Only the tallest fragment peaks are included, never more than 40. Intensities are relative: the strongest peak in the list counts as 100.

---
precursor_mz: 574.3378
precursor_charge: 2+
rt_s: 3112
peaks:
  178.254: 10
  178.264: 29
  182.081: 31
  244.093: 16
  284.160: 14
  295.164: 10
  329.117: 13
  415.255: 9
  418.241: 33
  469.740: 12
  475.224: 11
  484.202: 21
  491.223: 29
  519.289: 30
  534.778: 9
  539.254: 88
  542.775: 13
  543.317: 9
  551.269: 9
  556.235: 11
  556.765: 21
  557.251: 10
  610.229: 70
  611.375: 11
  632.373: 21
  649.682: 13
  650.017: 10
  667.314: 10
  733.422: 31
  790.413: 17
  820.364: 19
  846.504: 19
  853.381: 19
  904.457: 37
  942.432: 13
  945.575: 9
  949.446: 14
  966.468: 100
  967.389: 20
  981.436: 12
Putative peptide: TTVLTLTGVSR
Match probability: 0.99
Calculated monoisotopic mass: 1146.6608 Da | Bond coverage: 6 of 10 | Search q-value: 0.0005 | Neutral mass: 1146.661 Da | Residues the ladder does not order: G8-R11
Ions assigned: 284.16 b3-H2O, 415.26 b4, 418.24 y4, 519.29 y5, 611.38 b6-H2O, 632.37 y6, 733.42 y7, 846.50 y8, 945.58 y9
Probably co-isolated: NENGYKFLY, 2+, precursor 574.28. Ions: 182.08 y1, 244.09 b2, 295.16 y2, 790.41 y6, 853.38 b7, 904.46 y7, 966.47 b8

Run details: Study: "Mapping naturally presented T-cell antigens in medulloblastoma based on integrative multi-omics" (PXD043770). Organism(s): Homo sapiens. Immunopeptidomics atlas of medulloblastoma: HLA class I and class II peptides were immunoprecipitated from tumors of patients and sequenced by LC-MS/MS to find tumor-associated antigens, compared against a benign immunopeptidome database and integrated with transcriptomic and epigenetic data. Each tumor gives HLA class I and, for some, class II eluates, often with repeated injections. Sample details: material: brain tumor tissue; clinical group: medulloblastoma; extract: HLA class I immunoprecipitation (W6/32). No protease was added before measurement. Fragmentation: CID; instrument: Orbitrap Fusion Lumos.